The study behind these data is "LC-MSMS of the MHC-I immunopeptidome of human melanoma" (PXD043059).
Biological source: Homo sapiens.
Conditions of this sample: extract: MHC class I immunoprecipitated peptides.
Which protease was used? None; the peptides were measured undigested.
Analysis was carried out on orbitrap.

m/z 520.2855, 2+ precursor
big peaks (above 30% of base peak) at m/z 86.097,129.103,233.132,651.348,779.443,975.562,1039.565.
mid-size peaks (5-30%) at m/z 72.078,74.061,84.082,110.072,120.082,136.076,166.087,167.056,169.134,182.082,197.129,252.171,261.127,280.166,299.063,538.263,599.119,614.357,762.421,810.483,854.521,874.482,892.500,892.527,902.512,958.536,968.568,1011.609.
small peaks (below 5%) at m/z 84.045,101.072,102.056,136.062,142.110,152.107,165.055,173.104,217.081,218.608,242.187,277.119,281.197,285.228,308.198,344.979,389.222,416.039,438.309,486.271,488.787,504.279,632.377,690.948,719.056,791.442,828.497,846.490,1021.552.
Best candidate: M(ox)LKIRSEF, probability 99%
Calculated monoisotopic mass: 1038.5532 Da
Precursor error: +3.1 ppm
Matched intensity: 55%
Bonds covered: 5 of 7
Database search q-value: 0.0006
Ion assignments:
- immonium E-H2O, 84.045
- immonium K-NH3, 84.082
- immonium L/I, 86.097
- immonium E, 102.056
- immonium F, 120.082
- y1, 166.087
- b2-CH4SO, 197.129
- internal SE, 217.081
- a2, 233.132
- internal LK, 242.187
- b2, 261.127
- y2-H2O, 277.119
- b3, 389.222
- b4-CH4SO, 438.309
- internal IRSE, 486.271
- y4, 538.263
- y5, 651.348
- y6-NH3, 762.421
- y6, 779.443
- b7-CH4SO, 810.483
- a7, 846.490
- b7, 874.482
- y7, 892.527
- precursor, 1039.565